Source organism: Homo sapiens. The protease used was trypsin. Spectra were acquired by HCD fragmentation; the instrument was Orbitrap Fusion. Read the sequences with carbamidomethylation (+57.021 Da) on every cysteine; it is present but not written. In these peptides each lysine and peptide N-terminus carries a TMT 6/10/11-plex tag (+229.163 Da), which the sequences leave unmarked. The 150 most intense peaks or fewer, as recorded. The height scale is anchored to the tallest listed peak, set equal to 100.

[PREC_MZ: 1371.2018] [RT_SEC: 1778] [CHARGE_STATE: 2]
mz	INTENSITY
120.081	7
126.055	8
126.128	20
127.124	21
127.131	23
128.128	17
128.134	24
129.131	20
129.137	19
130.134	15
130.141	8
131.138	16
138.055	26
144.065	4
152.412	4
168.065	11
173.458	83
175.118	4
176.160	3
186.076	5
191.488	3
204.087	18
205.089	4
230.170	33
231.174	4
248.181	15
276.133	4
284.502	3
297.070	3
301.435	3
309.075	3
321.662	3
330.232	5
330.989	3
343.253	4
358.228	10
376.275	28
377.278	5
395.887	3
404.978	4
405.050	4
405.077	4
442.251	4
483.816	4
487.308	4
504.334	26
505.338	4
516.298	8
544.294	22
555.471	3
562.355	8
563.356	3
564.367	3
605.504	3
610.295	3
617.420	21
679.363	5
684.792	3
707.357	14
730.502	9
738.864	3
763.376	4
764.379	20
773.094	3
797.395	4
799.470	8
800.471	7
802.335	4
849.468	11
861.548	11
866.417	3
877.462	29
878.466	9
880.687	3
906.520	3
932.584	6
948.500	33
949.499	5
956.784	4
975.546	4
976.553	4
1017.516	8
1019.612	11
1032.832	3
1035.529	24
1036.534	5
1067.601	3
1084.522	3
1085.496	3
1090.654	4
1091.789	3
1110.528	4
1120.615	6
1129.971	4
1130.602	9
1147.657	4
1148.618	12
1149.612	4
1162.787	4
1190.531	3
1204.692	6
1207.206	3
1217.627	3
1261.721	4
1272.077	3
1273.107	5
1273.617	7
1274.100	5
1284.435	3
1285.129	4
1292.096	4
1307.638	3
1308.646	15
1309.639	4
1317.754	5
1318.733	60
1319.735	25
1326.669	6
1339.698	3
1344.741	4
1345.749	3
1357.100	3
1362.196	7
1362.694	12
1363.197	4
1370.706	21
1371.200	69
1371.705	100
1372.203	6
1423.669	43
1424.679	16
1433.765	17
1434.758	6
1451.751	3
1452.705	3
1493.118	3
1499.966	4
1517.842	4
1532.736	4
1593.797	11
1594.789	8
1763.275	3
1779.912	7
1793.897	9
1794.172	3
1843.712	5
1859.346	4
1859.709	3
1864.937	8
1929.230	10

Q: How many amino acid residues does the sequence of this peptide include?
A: Peptide length = 23 residues.

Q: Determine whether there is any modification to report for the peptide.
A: Yes. Mods: deamidation on N11.

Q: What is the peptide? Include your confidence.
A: QGEYGLASICN[+0.9840]GGGGASAMLIQK
Match probability: 0.99

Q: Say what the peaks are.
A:
126.128 reporter ion
127.124 reporter ion
127.131 reporter ion
128.128 reporter ion
128.134 reporter ion
129.131 reporter ion
129.137 reporter ion
130.134 reporter ion
130.141 reporter ion
131.138 reporter ion
230.170 whole tag
231.174 whole tag 13C
330.232 a1
358.228 b1
376.275 y1
377.278 y1 13C
487.308 y2-17
504.334 y2
505.338 y2 13C
516.298 a3
544.294 b3
617.420 y3
679.363 a4
707.357 b4
730.502 y4
764.379 b5
797.395 y14^2+
849.468 a6
861.548 y5
877.462 b6
878.466 b6 13C
932.584 y6
948.500 b7
949.499 b7 13C
1017.516 b8-18
1019.612 y7
1035.529 b8
1036.534 b8 13C
1090.654 y8
1120.615 a9
1130.602 b9-18
1147.657 y9
1148.618 b9
1149.612 b9 13C
1204.692 y10
1261.721 y11
1308.646 b10
1309.639 b10 13C
1318.733 y12
1319.735 y12 13C
1362.196 parent-18^2+
1362.694 parent-18^2+ 13C
1363.197 parent-18^2+ 13C2
1371.200 parent^2+
1371.705 parent^2+ 13C
1372.203 parent^2+ 13C2
1423.669 b11
1424.679 b11 13C
1433.765 y13
1434.758 y13 13C
1593.797 y14
1594.789 y14 13C
1793.897 y16
1864.937 y17

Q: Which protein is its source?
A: Acetyl-CoA acetyltransferase, mitochondrial (ACAT1, P24752), residues 404 to 426.